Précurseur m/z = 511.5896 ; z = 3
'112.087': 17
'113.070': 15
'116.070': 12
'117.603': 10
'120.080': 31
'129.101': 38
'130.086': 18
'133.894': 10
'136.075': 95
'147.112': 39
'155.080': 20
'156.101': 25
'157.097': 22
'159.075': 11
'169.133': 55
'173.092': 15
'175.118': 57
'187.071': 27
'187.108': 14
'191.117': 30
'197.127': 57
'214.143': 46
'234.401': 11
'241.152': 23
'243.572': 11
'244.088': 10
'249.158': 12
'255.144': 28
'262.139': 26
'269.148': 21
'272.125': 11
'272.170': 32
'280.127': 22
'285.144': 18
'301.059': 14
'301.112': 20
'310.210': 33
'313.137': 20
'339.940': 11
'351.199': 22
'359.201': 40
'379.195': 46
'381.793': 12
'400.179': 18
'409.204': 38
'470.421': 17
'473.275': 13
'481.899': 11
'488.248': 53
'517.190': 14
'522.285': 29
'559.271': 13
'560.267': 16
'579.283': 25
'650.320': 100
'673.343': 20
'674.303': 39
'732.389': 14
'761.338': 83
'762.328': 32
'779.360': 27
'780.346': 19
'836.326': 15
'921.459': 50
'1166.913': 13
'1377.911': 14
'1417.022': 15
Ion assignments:
- 175.118: y1 +R
- 272.170: y2 +P
- 359.201: y3 +S
- 488.248: y4 +E
- 674.303: y6 +GE
- 761.338: y7 +S
- 673.343: b6
- 255.144: y2-NH3
- 560.267: y10-NH3++
- 280.127: b3-H2O
- 379.195: b4-H2O
- 173.092: a2
- 310.210: int PVL
- 473.275: int PVLY
- 112.087: imm(R-NH3)
- 136.075: imm(Y)
Best candidate: EAPVLYVSGEESPR
ID confidence: 0.99
PTMs: none; Elemental formula: C67H105N17O24; Theoretical neutral mass: 1531.7518 Da; Source protein: DNA repair protein RadA (radA, A0A0K2GBC9); Position in protein: 115-128; Precursor neutral mass: 1531.747 Da
Probably co-isolated: VGDQVLFDK (2+, m/z 510.77): y1 147.112, b2 157.097, y2 262.139, b4 400.179, y3 409.204, y4 522.285, y8 921.459

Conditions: The sample originates from Nitrospira moscoviensis. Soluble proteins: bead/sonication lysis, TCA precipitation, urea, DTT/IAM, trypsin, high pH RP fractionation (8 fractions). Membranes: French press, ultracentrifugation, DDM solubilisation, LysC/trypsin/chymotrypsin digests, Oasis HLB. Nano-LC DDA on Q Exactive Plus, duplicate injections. Sample conditions: run type: fraction series; strain: M-1; genome: NZ_CP011801.1; material: cells; medium: NOB mineral salts medium with nitrite; setting: membrane bioreactor, steady state; extract: soluble protein fraction, high pH reversed-phase fractionated; fraction: high pH fraction 2. Digest: trypsin.